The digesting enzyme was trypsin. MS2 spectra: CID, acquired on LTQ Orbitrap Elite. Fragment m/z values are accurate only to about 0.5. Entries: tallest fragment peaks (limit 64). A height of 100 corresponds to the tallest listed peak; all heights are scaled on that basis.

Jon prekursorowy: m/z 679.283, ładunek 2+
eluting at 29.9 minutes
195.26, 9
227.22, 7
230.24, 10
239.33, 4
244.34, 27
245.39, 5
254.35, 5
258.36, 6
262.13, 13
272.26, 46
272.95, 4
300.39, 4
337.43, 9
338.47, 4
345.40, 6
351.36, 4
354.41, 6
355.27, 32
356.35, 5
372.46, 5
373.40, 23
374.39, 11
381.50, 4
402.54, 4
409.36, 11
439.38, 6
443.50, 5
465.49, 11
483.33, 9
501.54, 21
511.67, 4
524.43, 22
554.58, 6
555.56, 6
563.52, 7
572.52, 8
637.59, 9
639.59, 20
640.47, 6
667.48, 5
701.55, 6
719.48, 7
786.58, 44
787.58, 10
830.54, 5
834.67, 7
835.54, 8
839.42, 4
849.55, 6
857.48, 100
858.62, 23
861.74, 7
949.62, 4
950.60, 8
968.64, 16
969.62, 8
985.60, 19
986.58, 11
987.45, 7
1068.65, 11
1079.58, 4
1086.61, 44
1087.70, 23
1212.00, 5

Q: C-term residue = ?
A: It is lysine (K).

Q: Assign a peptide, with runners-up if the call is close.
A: DGVTQAM[Oxidation]DDFDK [99%]

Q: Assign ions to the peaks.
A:
244.34 → a3 or y2-18
254.35 → b3-18
272.26 → b3
345.40 → a4
355.27 → b4-18
373.40 → b4
409.36 → y3
483.33 → b5-18
501.54 → b5
524.43 → y4
554.58 → b6-18
572.52 → b6
639.59 → y5
640.47 → y5 iso1
701.55 → b7-18
719.48 → b7
786.58 → y6
787.58 → y6 iso1
839.42 → y7-18
857.48 → y7
858.62 → y7 iso1
949.62 → b9
968.64 → y8-17
969.62 → y8-17 iso1
985.60 → y8
986.58 → y8 iso1
1068.65 → y9-18 or a10
1079.58 → b10-17
1086.61 → y9
1087.70 → y9 iso1

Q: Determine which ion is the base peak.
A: m/z 857.48, ion y7, the last 7 residues (AMDDFDK), charge 1+.